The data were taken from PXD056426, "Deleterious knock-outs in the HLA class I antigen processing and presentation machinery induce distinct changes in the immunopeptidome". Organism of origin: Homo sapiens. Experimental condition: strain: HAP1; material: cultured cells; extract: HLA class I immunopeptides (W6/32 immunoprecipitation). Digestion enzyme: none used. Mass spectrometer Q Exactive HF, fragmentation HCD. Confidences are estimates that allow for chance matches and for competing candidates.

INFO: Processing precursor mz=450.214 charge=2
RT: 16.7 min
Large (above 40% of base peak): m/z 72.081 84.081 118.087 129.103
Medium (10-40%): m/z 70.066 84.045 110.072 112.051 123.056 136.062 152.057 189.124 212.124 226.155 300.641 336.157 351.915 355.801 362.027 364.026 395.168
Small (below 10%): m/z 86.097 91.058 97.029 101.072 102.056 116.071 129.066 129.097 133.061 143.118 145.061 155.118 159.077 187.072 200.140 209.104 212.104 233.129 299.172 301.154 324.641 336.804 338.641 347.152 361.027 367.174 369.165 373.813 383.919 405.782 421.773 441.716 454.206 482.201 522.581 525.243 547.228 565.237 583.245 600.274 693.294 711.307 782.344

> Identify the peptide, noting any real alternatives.
GEAHSTQAV (firm, 98%)

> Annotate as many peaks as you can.
118.087 (y(1)), 72.081 (imm V), 189.124 (y(2)), 110.072 (imm H), 395.168 (b(4)), 84.045 (imm E-H2O), 101.072 (imm Q), 347.152 (b(7)-H2O²⁺), 482.201 (b(5)), 102.056 (imm E), 711.307 (b(7)), 187.072 (b(2)), 159.077 (a(2)), 565.237 (b(6)-H2O), 782.344 (b(8)), 583.245 (b(6)), 454.206 (a(5)), 693.294 (b(7)-H2O), 299.172 (y(3)-H2O), 367.174 (a(4))

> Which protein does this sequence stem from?
Nuclear pore complex protein Nup133 (NUP133, Q8WUM0), residues 165 to 173.